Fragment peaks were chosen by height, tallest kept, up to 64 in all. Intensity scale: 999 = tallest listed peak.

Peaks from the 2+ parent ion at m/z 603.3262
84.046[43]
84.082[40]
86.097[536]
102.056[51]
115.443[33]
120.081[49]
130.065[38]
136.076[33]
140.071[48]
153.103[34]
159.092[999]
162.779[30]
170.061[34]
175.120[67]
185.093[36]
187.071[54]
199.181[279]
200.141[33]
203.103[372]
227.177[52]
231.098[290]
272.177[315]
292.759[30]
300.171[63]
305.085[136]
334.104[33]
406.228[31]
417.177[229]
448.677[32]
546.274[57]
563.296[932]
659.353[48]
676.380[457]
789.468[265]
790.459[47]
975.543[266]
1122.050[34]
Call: TEWILPGSFR (probable, 90%)
PTMs: none
Formula: C57H84N14O15
Monoisotopic mass: 1204.6241 Da
Organism: Sordaria macrospora
Observed mass: 1204.638 Da
Residues the ladder does not order: T1-E2, P6-F9
Peak annotations:
| m/z | ion |
|---|---|
| 175.120 | y(1) |
| 563.296 | y(5) |
| 676.380 | y(6) |
| 789.468 | y(7) |
| 975.543 | y(8) |
| 231.098 | b(2) |
| 417.177 | b(3) |
| 546.274 | y(5)-NH3 |
| 659.353 | y(6)-NH3 |
| 203.103 | a(2) |
| 199.181 | int IL-CO |
| 227.177 | int IL |
| 272.177 | int WI-CO |
| 300.171 | int WI |
| 84.046 | immonium E-H2O |
| 86.097 | immonium L/I |
| 102.056 | immonium E |
| 120.081 | immonium F |
| 159.092 | immonium W |

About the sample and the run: Species of origin: Sordaria macrospora. The sample: genotype: wild type; medium: SWG medium. Cleaved with trypsin. For these measurements the instrument was Q Exactive HF and fragmentation was done by HCD.